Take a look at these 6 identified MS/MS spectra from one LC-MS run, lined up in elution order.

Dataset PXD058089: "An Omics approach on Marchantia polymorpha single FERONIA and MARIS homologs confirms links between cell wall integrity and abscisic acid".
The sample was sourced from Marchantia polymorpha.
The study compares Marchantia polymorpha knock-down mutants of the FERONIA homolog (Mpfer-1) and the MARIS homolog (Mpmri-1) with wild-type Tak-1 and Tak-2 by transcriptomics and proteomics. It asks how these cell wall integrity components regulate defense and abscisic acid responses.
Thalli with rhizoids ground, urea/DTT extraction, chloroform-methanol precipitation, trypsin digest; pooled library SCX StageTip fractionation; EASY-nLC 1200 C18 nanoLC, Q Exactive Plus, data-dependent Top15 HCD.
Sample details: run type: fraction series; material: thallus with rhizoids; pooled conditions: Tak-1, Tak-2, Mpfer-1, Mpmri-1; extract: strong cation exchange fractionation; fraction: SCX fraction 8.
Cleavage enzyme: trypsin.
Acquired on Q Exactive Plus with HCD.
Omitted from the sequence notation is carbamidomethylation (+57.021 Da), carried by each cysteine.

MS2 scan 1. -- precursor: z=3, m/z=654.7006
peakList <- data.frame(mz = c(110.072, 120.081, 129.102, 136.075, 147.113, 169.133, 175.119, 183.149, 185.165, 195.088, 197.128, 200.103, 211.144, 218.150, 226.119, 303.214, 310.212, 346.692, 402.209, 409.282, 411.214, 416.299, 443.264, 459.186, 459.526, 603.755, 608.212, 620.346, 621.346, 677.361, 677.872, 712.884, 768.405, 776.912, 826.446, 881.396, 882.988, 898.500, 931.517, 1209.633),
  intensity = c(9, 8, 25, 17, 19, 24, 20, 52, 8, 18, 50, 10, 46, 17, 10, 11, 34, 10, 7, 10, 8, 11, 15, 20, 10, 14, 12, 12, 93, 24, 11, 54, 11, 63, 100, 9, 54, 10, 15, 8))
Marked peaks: 147.113 = y1 +K | 218.150 = y2 +A | 443.264 = y4 +PQ | 898.500 = y9 | 620.346 = y13++ | 677.361 = y14++ +N | 712.884 = y15++ +A | 776.912 = y16++ +Q | 826.446 = y17++ +V | 882.988 = y18++ +I | 931.517 = y19++ +P | 621.346 = y19+++ | 197.128 = b2 +VP | 310.212 = b3 +I | 409.282 = b4 +V | 129.102 = y1-H2O | 768.405 = y16-NH3++ | 169.133 = a2 | 183.149 = internal PI-CO | 200.103 = internal QA | 211.144 = internal PI | 226.119 = internal PQ
Possible peptides: {"VPIVQANGAGRPVTASPQAK as its M+1 isotope": "99%"}
Modified residues: none | Formula: C85H145N27O26 | Backbone bonds with an ion: 11 of 19 | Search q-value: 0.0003

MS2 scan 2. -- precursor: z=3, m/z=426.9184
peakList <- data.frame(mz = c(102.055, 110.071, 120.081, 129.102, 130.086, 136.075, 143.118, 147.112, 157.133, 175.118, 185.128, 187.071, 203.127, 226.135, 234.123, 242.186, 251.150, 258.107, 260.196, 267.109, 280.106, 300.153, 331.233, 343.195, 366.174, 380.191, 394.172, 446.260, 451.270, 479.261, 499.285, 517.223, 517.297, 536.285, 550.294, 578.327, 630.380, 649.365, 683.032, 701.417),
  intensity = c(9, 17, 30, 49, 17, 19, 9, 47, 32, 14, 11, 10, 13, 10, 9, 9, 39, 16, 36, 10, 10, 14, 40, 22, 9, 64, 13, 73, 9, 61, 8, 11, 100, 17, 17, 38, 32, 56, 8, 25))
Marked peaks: 147.112 = y1 +K | 260.196 = y2 +L | 331.233 = y3 +A | 446.260 = y4 +N[Deamidated] | 517.297 = y5 +A | 630.380 = y6 +L | 701.417 = y7 +A | 251.150 = b2 +LH | 380.191 = b3 +E | 479.261 = b4 +V | 578.327 = b5 +V | 649.365 = b6 +A | 129.102 = y1-H2O | 130.086 = y1-NH3 | 242.186 = y2-H2O | 157.133 = internal AL-CO | 185.128 = internal AL | 187.071 = internal AN[Deamidated] | 258.107 = internal AN[Deamidated]A | 267.109 = internal HE | 300.153 = internal LAN[Deamidated] | 366.174 = internal HEV | 102.055 = imm. E | 110.071 = imm. H
Possible peptides: {"LHEVVALAN[Deamidated]ALK": "99%"}
Modified residues: deamidation on N9 | Formula: C58H99N15O17 | Backbone bonds with an ion: 10 of 11 | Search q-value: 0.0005

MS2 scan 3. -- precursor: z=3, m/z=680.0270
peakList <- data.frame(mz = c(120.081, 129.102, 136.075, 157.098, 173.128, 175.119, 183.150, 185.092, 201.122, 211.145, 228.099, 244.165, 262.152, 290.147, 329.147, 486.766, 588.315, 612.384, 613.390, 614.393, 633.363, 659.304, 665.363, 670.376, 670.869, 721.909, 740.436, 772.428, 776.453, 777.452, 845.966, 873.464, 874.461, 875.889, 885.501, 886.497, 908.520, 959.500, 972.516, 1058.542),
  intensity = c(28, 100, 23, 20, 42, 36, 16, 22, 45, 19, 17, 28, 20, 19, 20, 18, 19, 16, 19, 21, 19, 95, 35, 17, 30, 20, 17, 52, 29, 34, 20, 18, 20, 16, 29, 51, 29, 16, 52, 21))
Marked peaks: 244.165 = y2 +PK | 972.516 = y9 | 486.766 = y9++ | 665.363 = y13++ | 721.909 = y14++ +L | 772.428 = y15++ +T | 845.966 = y16++ +F | 129.102 = y1-H2O | 908.520 = y9-CH4SO | 633.363 = y13-CH4SO++ | 228.099 = b3-H2O | 329.147 = b4-H2O | 120.081 = imm. F
Possible peptides: {"GSTTFTLTGAKPIINSGM[Oxidation]PK as its M+1 isotope": "85%"}
Modified residues: oxidation on M18 | Formula: C89H149N23O29S | Backbone bonds with an ion: 6 of 19 | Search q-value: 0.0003

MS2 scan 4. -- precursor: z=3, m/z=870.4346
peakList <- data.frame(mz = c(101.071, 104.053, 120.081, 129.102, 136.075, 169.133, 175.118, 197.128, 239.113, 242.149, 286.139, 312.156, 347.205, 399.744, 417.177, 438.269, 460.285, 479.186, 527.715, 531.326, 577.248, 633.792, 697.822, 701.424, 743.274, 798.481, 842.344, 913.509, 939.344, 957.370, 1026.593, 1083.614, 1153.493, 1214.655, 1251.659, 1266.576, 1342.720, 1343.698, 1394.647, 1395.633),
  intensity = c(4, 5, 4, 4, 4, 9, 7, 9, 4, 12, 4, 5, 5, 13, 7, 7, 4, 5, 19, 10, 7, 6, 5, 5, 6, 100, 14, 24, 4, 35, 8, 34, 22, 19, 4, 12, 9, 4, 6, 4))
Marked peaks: 175.118 = y1 +R | 347.205 = y3 +AT | 460.285 = y4 +L | 531.326 = y5 +A | 701.424 = y7 +GI | 798.481 = y8 +P | 399.744 = y8++ | 913.509 = y9 +D | 1026.593 = y10 +L | 1083.614 = y11 +G | 1214.655 = y12 +M | 1342.720 = y13 +Q | 239.113 = b2 +TH | 743.274 = b7 | 842.344 = b8 +V | 957.370 = b9 +D | 479.186 = b9++ | 527.715 = b10++ +P | 1153.493 = b11 +V | 577.248 = b11++ | 1266.576 = b12 +L | 633.792 = b12++ | 1394.647 = b13 +Q | 697.822 = b13++ | 169.133 = internal PV-CO | 197.128 = internal PV | 242.149 = internal LQ | 286.139 = internal GLD | 312.156 = internal VDP | 417.177 = internal MGLD | 438.269 = internal PVLQ | 101.071 = imm. Q | 104.053 = imm. M
Possible peptides: {"THSGDMNVDPVLQMGLDPGIALATR as its M+1 isotope": "99%"}
Modified residues: none | Formula: C110H182N32O37S2 | Backbone bonds with an ion: 17 of 24 | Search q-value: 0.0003

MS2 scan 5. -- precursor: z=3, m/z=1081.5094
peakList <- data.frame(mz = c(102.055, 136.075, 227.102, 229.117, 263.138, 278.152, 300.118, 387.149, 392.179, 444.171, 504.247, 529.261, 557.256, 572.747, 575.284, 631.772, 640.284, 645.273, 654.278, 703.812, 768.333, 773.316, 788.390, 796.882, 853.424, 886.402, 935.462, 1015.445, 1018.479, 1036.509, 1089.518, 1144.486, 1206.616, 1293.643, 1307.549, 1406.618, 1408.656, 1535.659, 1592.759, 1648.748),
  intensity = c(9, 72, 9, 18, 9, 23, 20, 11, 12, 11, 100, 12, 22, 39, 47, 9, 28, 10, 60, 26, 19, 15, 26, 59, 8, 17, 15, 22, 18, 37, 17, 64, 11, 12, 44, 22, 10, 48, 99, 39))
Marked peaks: 278.152 = y2 +MK | 504.247 = y4 +PE | 575.284 = y5 +A | 788.390 = y7 +NV | 935.462 = y8 +F | 1036.509 = y9 +T | 1206.616 = y11 +GI | 1293.643 = y12 +S | 1592.759 = y15 +PSD | 796.882 = y15++ | 853.424 = y16++ +I | 773.316 = b7 | 886.402 = b8 +L | 1015.445 = b9 +E | 1144.486 = b10 +E | 572.747 = b10++ | 1307.549 = b11 +Y | 654.278 = b11++ | 1406.618 = b12 +V | 703.812 = b12++ | 1535.659 = b13 +E | 768.333 = b13++ | 1648.748 = b14 +I | 645.273 = b11-H2O++ | 227.102 = internal PE | 229.117 = internal VE | 263.138 = internal YV | 300.118 = internal PSD | 387.149 = internal PSDS | 392.179 = internal EYV | 444.171 = internal PSDSG | 557.256 = internal PSDSGI | 102.055 = imm. E | 136.075 = imm. Y
Possible peptides: {"SGQFSHELEEYVEIPSDSGITFNVAPEMK as its M+2 isotope": "99%"}
Modified residues: none | Formula: C143H214N34O50S | Backbone bonds with an ion: 16 of 28 | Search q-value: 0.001

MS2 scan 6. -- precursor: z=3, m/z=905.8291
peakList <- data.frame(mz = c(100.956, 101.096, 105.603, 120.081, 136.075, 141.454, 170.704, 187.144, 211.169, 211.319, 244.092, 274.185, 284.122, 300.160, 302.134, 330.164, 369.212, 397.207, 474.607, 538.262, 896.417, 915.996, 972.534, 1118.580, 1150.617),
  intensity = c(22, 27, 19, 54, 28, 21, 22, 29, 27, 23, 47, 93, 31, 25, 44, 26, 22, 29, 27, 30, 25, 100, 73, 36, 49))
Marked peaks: 274.185 = y2 +VR | 1118.580 = y9 | 915.996 = y15++ | 972.534 = y16++ +L | 1150.617 = y19++ +DQL | 302.134 = b3 +EAT | 284.122 = b3-H2O | 397.207 = b4-H2O | 244.092 = internal DQ | 330.164 = internal TID | 120.081 = imm. F
Possible peptides: {"EATIDQLLPIFLELLKDEFPDVR as its M+1 isotope": "90%"}
Modified residues: none | Formula: C126H200N28O38 | Backbone bonds with an ion: 6 of 22 | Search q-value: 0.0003